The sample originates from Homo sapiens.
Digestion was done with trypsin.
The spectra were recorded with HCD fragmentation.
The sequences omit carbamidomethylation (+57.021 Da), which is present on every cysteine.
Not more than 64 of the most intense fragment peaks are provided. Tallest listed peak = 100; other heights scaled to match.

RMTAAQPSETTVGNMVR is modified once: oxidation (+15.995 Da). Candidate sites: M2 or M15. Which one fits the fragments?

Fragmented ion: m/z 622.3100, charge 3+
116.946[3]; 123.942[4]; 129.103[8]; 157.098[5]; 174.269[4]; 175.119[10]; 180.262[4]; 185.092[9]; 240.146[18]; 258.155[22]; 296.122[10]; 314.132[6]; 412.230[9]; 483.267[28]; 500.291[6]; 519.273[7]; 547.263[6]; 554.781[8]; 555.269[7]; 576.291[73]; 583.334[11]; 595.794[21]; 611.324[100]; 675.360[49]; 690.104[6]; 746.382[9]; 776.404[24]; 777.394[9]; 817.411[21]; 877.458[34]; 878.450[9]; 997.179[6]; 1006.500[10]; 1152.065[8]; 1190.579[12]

Site assignment: M2 (RM(ox)TAAQPSETTVGNMVR). M2 fits y5 at 576.291, y6 at 675.360 and y8 at 877.458; the alternative, M15, fails to.

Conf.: probable, 90%
Fragment assignments: 611.324 is b6-CH4SO, 576.291 is y5, 675.360 is y6, 877.458 is y8, 483.267 is b5-CH4SO, 776.404 is y7, 595.794 is y11²⁺, 240.146 is b2-CH4SO, 1190.579 is y11, 1006.500 is y9, 296.122 is internal PSE-H2O, 175.119 is y1, 412.230 is b4-CH4SO, 185.092 is internal PS, 129.103 is internal VG-CO, 519.273 is y4, 547.263 is b5, 314.132 is internal PSE, 157.098 is internal VG